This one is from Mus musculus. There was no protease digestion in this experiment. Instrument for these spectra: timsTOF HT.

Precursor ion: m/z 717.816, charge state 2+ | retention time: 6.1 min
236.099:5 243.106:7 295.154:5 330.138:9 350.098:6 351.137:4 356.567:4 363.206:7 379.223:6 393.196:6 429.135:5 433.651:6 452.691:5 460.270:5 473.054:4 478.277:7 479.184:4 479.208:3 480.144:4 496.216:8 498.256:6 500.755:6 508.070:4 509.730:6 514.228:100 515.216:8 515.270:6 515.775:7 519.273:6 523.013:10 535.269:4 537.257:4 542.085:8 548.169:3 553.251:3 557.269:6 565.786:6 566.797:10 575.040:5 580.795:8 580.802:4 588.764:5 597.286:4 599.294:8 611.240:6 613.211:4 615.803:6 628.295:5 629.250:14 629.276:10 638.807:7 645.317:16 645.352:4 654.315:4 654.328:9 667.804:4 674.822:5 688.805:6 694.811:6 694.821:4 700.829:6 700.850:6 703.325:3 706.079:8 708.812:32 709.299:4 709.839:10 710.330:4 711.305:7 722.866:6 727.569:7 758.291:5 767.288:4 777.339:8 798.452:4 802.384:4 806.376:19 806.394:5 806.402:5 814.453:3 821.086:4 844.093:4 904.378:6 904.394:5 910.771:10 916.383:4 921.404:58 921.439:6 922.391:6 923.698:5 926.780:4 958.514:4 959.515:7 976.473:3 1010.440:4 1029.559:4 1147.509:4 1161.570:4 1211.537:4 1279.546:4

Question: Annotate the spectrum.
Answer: {"y2": 243.106, "y3": 330.138, "b8-NH3(2+)": 452.691, "y5-H2O": 496.216, "b9(2+)": 509.730, "y5": 514.228, "b4": 519.273, "b10(2+)": 553.251, "y6-H2O": 611.240, "y6": 629.250, "prec-H2O(2+)": 708.812, "prec-NH3(2+)": 709.299, "y7": 758.291, "b7": 806.376, "b8-NH3": 904.378, "b8": 921.404, "b12": 1279.546}

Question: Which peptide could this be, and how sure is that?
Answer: RFSQSAEDPSSSH
Probability: 99%